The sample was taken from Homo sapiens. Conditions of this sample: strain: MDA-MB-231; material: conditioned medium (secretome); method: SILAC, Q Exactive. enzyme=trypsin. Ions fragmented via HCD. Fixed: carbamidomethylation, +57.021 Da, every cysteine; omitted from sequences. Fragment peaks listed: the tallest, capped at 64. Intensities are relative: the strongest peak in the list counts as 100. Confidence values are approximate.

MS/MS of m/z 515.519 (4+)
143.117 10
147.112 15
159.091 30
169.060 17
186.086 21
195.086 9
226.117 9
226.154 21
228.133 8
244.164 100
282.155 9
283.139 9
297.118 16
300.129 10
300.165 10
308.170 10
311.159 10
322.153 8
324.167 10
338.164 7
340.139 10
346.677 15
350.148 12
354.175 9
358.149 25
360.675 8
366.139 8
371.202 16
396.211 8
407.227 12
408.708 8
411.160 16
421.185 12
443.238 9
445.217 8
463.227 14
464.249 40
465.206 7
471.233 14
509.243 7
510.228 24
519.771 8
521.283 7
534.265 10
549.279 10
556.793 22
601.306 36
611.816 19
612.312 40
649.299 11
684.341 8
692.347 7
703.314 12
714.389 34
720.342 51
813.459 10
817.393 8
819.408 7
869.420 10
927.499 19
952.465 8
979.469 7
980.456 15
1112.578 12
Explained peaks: y1 147.112, immonium W 159.091, internal QG 186.086, internal HG 195.086, y2-H2O 226.154, internal VQ 228.133, y2 244.164, b3-H2O 282.155, b3-NH3 283.139, internal GQN 300.129, b3 300.165, internal LHG 308.170, internal YW-CO 322.153, internal YW 350.148, internal HGY 358.149, b6++ 360.675, y3 407.227, internal YWA 421.185, b4-H2O 445.217, b4 463.227, y4 464.249, internal LHGY 471.233, y9-NH3++ 519.771, internal KYWA 549.279, y10++ 556.793, y5 601.306, y11-NH3++ 612.312, a6 692.347, b6-NH3 703.314, y6 714.389, b6 720.342, y7 813.459, b7 819.408, y8 927.499, y10 1112.578
Matches:
1. GNKYWAVQGQNVLHGYPK, probability 99%
Chemical formula: C95H139N27O25
Calculated monoisotopic mass: 2058.0435 Da
Backbone bonds with an ion: 13 of 17
From protein: Interstitial collagenase (MMP1, P03956)
Precursor neutral mass: 2058.047 Da